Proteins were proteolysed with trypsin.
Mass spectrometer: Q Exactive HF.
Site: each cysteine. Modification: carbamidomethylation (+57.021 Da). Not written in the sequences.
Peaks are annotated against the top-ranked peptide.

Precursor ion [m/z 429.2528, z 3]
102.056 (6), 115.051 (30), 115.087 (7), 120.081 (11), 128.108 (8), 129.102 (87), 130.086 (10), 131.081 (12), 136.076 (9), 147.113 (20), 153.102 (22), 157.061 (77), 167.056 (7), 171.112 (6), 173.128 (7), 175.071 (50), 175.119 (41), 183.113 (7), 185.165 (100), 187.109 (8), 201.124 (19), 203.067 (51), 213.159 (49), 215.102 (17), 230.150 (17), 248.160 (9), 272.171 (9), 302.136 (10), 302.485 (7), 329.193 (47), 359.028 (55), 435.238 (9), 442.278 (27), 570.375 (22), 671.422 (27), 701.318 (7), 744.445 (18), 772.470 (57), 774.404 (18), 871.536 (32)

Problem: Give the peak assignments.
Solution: 175.119 is y(1) +R, 329.193 is y(3) +PG, 442.278 is y(4) +L, 570.375 is y(5) +K, 671.422 is y(6) +T, 772.470 is y(7) +T, 871.536 is y(8) +V, 203.067 is b(2) +SD, 302.136 is b(3) +V, 175.071 is a(2)

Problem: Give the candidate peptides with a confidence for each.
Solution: SDVIVTTKLPGR [confident, 99%]

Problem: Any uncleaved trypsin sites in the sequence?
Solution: n = 1; after K8.